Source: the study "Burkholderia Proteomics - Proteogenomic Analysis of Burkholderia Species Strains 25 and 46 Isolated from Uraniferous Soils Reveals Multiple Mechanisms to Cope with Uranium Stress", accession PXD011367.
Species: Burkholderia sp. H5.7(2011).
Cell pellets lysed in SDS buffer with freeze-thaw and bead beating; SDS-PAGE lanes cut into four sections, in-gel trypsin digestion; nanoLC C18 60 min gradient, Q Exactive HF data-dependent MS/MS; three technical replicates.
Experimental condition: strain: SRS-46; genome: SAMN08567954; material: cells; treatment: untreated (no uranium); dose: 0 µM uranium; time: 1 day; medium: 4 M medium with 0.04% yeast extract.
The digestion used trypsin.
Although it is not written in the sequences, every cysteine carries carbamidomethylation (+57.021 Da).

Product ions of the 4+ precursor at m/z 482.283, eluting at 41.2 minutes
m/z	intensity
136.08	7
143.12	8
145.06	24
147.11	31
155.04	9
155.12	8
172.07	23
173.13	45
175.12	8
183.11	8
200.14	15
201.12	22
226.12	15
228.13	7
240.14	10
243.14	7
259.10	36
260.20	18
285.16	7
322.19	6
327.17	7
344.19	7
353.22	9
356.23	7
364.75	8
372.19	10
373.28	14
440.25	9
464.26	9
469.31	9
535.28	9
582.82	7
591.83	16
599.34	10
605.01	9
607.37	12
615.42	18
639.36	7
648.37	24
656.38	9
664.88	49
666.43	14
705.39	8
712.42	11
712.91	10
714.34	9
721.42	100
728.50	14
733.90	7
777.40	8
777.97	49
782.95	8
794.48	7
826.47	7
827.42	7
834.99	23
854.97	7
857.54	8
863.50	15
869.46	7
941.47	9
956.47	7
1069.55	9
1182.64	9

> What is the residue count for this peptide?
The peptide is 17 residues long.

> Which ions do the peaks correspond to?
{"SG internal": 145.06, "y1": 147.11, "GN internal": 172.07, "a2": 173.13, "b2-H2O": 183.11, "NL-CO internal": 200.14, "b2": 201.12, "NL internal": 228.13, "b3-H2O": 240.14, "NK internal": 243.14, "SGN internal": 259.10, "y2": 260.20, "GNL internal": 285.16, "a4": 344.19, "LNK internal": 356.23, "y6^2": 364.75, "b4": 372.19, "y3": 373.28, "LNKL internal": 469.31, "b10^2": 535.28, "y16^3": 605.01, "y10^2": 607.37, "y5": 615.42, "y11^2": 664.88, "y12-H2O^2": 712.42, "y12-NH3^2": 712.91, "y12^2": 721.42, "y6": 728.50, "y13^2": 777.97, "y14-NH3^2": 826.47, "y14^2": 834.99, "y7": 857.54, "y15^2": 863.50, "b10": 1069.55}

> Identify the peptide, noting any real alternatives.
LSGNLLDREAELNKLIK, probability 99%

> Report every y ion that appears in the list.
y1, y2, y3, y5, y6, y7, y10, y11, y12, y13, y14, y15 and y16.

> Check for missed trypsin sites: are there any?
2 missed: after R8 and K14.

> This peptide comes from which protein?
Outer membrane protein assembly factor BamA (bamA, A0A0J5WTL1, Burkholderia cepacia), residues 280 to 296; the same sequence is also encoded elsewhere (other genes: 1).

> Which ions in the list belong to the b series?
b2, b4 and b10.